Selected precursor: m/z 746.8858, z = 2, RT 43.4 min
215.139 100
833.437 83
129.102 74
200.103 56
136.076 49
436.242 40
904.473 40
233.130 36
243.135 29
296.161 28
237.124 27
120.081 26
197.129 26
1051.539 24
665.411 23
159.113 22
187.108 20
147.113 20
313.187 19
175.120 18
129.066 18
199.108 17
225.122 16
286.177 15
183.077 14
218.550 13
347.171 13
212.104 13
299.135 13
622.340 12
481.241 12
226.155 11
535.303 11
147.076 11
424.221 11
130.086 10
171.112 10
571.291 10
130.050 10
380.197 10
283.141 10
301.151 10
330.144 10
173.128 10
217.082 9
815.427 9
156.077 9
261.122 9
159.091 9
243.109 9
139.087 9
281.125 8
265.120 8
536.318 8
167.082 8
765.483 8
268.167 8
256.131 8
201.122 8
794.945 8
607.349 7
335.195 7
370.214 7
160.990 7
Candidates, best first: {"EIAQFAPNSVTSTK": "99%"}
Chemical formula: C65H105N17O23 | Backbone bonds with an ion: 9 of 13 | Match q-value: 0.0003
Interpreted peaks:
* 215.139 = a2
* 833.437 = y8
* 129.102 = y1-H2O
* 200.103 = internal AQ
* 436.242 = y4
* 904.473 = y9
* 243.135 = b2
* 296.161 = b3-H2O
* 120.081 = imm. F
* 1051.539 = y10
* 159.113 = internal SV-CO
* 187.108 = internal SV
* 147.113 = y1
* 313.187 = internal IAQ
* 225.122 = b2-H2O
* 286.177 = a3
* 347.171 = internal AQF
* 212.104 = internal PN
* 299.135 = internal PNS
* 622.340 = y6
* 535.303 = y5
* 424.221 = b4-H2O
* 130.086 = y1-NH3
* 571.291 = b5-H2O
* 283.141 = internal APN
* 301.151 = internal NSV
* 173.128 = internal VT-CO
* 815.427 = y8-H2O
* 281.125 = internal PNS-H2O
* 201.122 = internal VT
* 335.195 = y3

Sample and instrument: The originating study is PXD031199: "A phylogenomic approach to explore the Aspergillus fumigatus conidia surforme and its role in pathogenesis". Sample conditions: material: conidial surface peptides (trypsin shaving); medium: potato dextrose agar. Peptides were generated by digestion with trypsin. Acquisition instrument: Q Exactive HF.